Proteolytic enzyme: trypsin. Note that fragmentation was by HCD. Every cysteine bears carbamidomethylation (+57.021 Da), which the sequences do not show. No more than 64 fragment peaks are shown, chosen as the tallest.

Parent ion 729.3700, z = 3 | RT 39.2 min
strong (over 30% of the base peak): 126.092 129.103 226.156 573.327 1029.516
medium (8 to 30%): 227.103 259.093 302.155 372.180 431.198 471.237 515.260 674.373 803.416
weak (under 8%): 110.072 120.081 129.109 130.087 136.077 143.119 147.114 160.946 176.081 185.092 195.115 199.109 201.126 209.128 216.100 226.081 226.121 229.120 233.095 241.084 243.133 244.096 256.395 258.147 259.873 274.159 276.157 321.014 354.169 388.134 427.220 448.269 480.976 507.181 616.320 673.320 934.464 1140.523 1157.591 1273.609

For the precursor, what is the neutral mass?
2185.088 Da, obtained as 3 × (m/z − 1.00728).

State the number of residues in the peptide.
Length: 18 residues.

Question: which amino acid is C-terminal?
Lysine (K)

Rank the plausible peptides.
(ac)-KMEELIKNEPEETPSIEK
Estimated confidence: good, 85%
Other candidates: K(ac)MEELIKNEPEETPSIEK, speculative, 15%
These differ only in where the modification sits.

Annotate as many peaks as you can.
m/z 1029.516: y9
m/z 573.327: y5
m/z 129.103: y1-H2O
m/z 302.155: b2
m/z 372.180: int. EEL
m/z 674.373: y6
m/z 431.198: b3
m/z 227.103: int. EP
m/z 803.416: y7
m/z 515.260: y9^2
m/z 259.093: int. EE
m/z 258.147: y2-H2O
m/z 199.109: int. TP
m/z 427.220: int. PSIE
m/z 673.320: b5
m/z 1157.591: b9
m/z 934.464: y16-NH3^2
m/z 185.092: int. PS
m/z 147.114: y1
m/z 226.081: int. NE-H2O
m/z 130.087: y1-NH3
m/z 274.159: a2
m/z 276.157: y2
m/z 243.133: int. EL
m/z 201.126: int. SI
m/z 354.169: int. EEL-H2O
m/z 241.084: int. EE-H2O
m/z 216.100: b3^2
m/z 244.096: int. NE
m/z 143.119: a1

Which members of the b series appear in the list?
b2, b3, b5 and b9.

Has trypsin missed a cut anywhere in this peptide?
The enzyme failed to cut after K1 and K7, giving a count of 2.

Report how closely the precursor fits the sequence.
Calculation gives m/z 729.3681, hence an error of +2.6 ppm.

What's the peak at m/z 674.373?
For m/z 674.373, the assignment is y6: the last 6 residues (TPSIEK), charge 1+.